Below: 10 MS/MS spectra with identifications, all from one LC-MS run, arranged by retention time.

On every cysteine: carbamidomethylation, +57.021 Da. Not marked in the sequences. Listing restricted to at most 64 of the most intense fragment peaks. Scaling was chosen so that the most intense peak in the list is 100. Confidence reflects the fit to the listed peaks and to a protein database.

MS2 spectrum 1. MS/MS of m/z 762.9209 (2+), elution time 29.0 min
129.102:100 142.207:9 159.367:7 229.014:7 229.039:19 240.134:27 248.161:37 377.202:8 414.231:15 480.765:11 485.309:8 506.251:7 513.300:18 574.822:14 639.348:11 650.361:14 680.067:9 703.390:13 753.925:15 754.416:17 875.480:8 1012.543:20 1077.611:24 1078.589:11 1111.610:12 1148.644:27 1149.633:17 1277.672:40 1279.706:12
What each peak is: 240.13: b2-H2O; 248.16: y2; 377.20: y3; 414.23: b4; 480.77: b10-H2O++; 485.31: a5; 513.30: b5; 574.82: b12++; 639.35: b13++; 650.36: b6; 703.39: b14++; 753.93: precursor-H2O++; 754.42: precursor-NH3++; 875.48: y9; 1012.54: y10; 1077.61: b11; 1111.61: y11; 1148.64: b12; 1277.67: b13
Hits:
  KEGVVHGVATVAEKT (confidence 99%)
PTMs: none
Bonds covered: 7 of 14
Source protein: Alpha-synuclein (SNCA, P37840)
Order not shown by the fragments: K1-V4, G7-V11

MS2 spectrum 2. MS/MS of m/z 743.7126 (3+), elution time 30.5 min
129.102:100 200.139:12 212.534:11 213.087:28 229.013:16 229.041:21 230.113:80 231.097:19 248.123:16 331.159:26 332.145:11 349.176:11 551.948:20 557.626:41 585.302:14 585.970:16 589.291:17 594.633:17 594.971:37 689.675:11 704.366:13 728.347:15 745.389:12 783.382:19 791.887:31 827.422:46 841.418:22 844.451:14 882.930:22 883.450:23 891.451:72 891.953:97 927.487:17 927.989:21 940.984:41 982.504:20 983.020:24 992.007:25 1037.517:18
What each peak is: 200.14: b2; 213.09: internal PD; 230.11: y2-H2O; 231.10: y2-NH3; 248.12: y2; 331.16: y3-H2O; 332.15: y3-NH3; 349.18: y3; 745.39: b7; 783.38: b15-NH3++; 827.42: b16++; 844.45: b8; 882.93: b17-NH3++; 891.45: b17++; 891.95: b17++ iso1; 940.98: b18++; 982.50: b19-H2O++
Hits:
  KAPDGYIVKSQHSGNAQVTQT (confidence 90%)
PTMs: none
Bonds covered: 7 of 20
Source protein: ATP-dependent RNA helicase DDX1 (DDX1, Q92499)
Order not shown by the fragments: K1-A2, P3-I7, K9-A16, Q20-T21

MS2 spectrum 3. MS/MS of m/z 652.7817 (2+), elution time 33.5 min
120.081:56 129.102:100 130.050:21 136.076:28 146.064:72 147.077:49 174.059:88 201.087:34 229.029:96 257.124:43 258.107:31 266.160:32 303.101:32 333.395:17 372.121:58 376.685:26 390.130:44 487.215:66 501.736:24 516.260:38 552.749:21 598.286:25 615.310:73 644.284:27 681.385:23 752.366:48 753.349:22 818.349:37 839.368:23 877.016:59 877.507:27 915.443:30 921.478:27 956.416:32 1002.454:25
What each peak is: 130.05: y1-NH3; 136.08: Imm-Y; 146.06: a1; 147.08: y1; 174.06: b1; 257.12: y2-H2O; 258.11: y2-NH3; 266.16: internal HK; 303.10: b2; 372.12: b3-H2O; 376.69: y6++; 390.13: b3; 487.22: y4; 501.74: y8++; 516.26: internal SYHK; 598.29: y5-NH3; 615.31: y5; 752.37: y6; 818.35: b6; 915.44: y7; 1002.45: y8
Hits:
  (+42.01)-MESYHKPDQQ (confidence 99%)
PTMs: acetylation on the N-terminus
Bonds covered: 7 of 9
Source protein: Transketolase (TKT, P29401)
Order not shown by the fragments: P7-Q9

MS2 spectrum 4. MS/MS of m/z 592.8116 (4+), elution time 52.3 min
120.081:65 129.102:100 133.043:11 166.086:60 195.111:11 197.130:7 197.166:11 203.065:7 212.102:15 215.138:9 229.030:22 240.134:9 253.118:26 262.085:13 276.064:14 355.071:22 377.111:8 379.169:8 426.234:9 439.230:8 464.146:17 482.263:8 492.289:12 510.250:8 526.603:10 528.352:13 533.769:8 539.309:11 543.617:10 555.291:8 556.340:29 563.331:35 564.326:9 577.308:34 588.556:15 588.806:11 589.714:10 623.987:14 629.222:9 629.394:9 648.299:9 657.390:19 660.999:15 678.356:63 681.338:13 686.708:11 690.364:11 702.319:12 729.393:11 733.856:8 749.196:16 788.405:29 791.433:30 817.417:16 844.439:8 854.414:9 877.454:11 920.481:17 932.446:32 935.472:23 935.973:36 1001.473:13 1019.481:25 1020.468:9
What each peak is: 120.08: Imm-F; 240.13: b2-H2O; 379.17: internal PGSH; 439.23: b8++; 482.26: b4-NH3; 492.29: y4; 526.60: b14+++; 543.62: y14+++; 563.33: y5; 588.56: precursor-NH3++++; 588.81: precursor-NH3++++ iso1; 623.99: y17+++; 678.36: y6; 681.34: y12-NH3++; 791.43: y7; 877.45: b8; 920.48: y8; 935.47: y17++; 935.97: y17++ iso1
Hits:
  KELQPGSHIQSDKEIDAFVRA (confidence 90%)
PTMs: none
Bonds covered: 8 of 20
Source protein: Choline dehydrogenase, mitochondrial (CHDH, Q8NE62)
Order not shown by the fragments: K1-Q4, P5-S7, I9-K13, F18-A21
Probably co-isolated: KISNITCDSF [z=2] - 166.09: y1; 253.12: y2; 629.22: y5; 657.39: b6; 817.42: b7; 932.45: b8; 1019.48: b9

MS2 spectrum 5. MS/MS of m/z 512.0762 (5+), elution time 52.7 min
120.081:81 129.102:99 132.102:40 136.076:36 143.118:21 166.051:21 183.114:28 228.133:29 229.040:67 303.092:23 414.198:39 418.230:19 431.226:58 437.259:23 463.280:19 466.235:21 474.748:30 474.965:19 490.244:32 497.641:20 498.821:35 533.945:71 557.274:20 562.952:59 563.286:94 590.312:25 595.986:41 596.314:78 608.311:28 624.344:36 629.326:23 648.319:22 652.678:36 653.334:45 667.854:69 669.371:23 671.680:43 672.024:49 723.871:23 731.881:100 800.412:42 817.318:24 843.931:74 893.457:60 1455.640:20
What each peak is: 136.08: Imm-Y; 228.13: internal GAV; 414.20: b4-NH3; 431.23: b4; 466.24: y7-NH3++; 474.75: y7++; 533.95: y13+++; 562.95: y14+++; 563.29: y4-NH3; 595.99: y15+++; 624.34: y10++; 652.68: y17+++; 667.85: y11++; 671.68: y18+++; 731.88: y12++; 800.41: y13++; 843.93: y14++; 893.46: y15++
Hits:
  KSSQIGAVVSHQSSVIPDREYLR (confidence 90%)
PTMs: none
Bonds covered: 10 of 22
Source protein: Pyridoxine-5'-phosphate oxidase (PNPO, Q9NVS9)
Order not shown by the fragments: K1-Q4, A7-V8, S14-I16, P17-R23

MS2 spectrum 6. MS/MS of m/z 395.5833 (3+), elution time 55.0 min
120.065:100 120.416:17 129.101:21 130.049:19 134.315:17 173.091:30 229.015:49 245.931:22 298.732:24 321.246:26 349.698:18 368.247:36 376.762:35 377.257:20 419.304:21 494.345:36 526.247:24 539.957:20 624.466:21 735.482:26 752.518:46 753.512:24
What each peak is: 120.07: y1; 173.09: y2-H2O; 368.25: b6-NH3++; 376.76: b6++; 494.35: b4-NH3; 624.47: b5; 735.48: b6-NH3; 752.52: b6
Hits:
  KRLLLQLEAT (confidence 90%)
PTMs: none
Bonds covered: 3 of 9
Source protein: Dynactin subunit 2 (DCTN2, Q13561)
Order not shown by the fragments: K1-L5, L7-A9

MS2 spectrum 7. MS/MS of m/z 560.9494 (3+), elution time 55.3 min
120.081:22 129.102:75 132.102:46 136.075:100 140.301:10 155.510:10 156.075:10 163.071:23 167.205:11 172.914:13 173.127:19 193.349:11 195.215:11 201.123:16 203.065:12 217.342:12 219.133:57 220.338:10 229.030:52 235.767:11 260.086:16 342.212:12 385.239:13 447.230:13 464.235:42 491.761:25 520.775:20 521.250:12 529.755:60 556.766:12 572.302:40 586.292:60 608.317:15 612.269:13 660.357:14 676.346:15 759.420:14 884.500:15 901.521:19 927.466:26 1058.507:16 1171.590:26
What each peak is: 132.10: y1; 136.08: Imm-Y; 201.12: y2-H2O; 219.13: y2; 464.24: b8++; 521.25: b9-NH3++; 529.76: b9++; 586.29: b10++; 927.47: b8; 1058.51: b9; 1171.59: b10
Hits:
  KRNVEGQDMLYQSL (confidence 90%)
PTMs: none
Bonds covered: 5 of 13
Order not shown by the fragments: K1-D8, Y11-Q12

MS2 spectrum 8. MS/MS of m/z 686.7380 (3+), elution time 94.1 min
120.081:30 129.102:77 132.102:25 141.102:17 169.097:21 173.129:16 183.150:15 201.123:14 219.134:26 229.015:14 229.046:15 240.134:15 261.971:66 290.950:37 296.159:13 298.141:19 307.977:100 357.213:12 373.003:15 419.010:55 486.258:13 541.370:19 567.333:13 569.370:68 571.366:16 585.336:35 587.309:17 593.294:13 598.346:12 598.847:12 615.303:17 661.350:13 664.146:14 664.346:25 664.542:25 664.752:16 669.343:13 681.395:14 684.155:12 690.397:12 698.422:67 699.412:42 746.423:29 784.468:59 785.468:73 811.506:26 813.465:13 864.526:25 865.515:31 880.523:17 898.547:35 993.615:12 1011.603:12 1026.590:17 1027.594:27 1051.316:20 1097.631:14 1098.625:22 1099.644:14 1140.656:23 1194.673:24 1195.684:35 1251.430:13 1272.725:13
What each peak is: 132.10: y1; 201.12: y2-H2O; 219.13: y2; 357.21: b3; 541.37: a5; 569.37: b5; 784.47: y7; 864.53: b8; 880.52: y8-NH3; 1026.59: y9; 1097.63: y10; 1194.67: y11; 1195.68: y11 iso1
Hits:
  KVELVPPTPAEIPRAIQSL (confidence 90%)
PTMs: none
Bonds covered: 8 of 18
Source protein: ATP synthase F(0) complex subunit g, mitochondrial (ATP5MG, O75964)
Order not shown by the fragments: K1-E3, L4-V5, P6-T8, E11-I12, P13-Q17

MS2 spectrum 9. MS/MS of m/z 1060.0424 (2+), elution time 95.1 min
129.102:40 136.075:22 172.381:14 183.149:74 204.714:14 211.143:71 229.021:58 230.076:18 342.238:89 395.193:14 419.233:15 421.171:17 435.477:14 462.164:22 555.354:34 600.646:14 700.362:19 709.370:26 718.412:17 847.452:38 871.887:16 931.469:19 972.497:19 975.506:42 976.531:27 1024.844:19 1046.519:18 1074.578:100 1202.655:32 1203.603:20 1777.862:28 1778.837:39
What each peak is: 136.08: Imm-Y; 183.15: internal PL-CO; 211.14: internal PL; 230.08: internal DN; 342.24: y3; 421.17: internal YEQ; 462.16: internal NTMD; 555.35: b5; 700.36: b13-H2O++; 709.37: b13++; 718.41: b6; 847.45: b7; 975.51: b8; 1074.58: b9; 1202.66: b11; 1777.86: b16
Hits:
  KAIEIYEQVGANTMDNPLL (confidence 90%)
PTMs: none
Bonds covered: 8 of 18
Source protein: Beta-soluble NSF attachment protein (NAPB, Q9H115)
Order not shown by the fragments: K1-I5, G10-A11, N12-T13, M14-N16, P17-L19

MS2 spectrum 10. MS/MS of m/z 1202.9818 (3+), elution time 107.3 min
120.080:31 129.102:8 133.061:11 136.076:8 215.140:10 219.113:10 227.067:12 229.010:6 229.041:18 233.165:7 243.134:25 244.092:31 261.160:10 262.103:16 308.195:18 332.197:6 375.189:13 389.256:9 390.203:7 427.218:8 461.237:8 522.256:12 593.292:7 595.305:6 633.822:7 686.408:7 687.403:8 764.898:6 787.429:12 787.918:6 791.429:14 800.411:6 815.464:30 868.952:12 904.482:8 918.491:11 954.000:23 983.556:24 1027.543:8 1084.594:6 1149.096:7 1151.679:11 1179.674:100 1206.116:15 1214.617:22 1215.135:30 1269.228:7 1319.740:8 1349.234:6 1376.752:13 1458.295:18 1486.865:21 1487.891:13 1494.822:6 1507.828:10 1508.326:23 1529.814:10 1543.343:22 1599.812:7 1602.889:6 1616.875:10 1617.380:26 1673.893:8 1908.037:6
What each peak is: 120.08: Imm-F; 133.06: y1; 136.08: Imm-Y; 215.14: internal LT; 219.11: internal AF; 233.17: internal FI-CO; 243.13: internal LE; 244.09: y2-H2O; 261.16: internal FI; 262.10: y2; 308.20: internal PPI; 332.20: internal AFL; 375.19: y3; 389.26: b3; 390.20: internal FLE; 427.22: internal PLSE; 461.24: internal AFLE; 522.26: y4; 593.29: y5; 595.31: internal PLSEPA; 687.40: b13++; 815.46: b7; 983.56: b9; 1151.68: a11; 1179.67: b11; 1206.12: y21-NH3++; 1214.62: y21++; 1376.75: b25++; 1458.30: b26++; 1486.87: b14; 1507.83: b27++; 1508.33: b27++ iso1; 1543.34: b28++; 1616.88: b29++; 1617.38: b29++ iso1
Hits:
  KFIPLSEPAPVPPIPNEQQLARLTDYVAFLEN (confidence 90%)
PTMs: none
Bonds covered: 13 of 31
Source protein: COP9 signalosome complex subunit 8 (COPS8, Q99627)
Order not shown by the fragments: K1-I3, P4-E7, P8-A9, P10-V11, P15-D25

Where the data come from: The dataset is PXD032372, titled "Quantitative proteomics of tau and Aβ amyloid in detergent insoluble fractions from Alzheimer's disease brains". The sample analysed here came from Homo sapiens. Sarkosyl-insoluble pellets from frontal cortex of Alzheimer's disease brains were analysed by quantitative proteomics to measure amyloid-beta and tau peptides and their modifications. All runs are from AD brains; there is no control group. Protease used: Lys-N. Run on Orbitrap Eclipse, fragmented with HCD.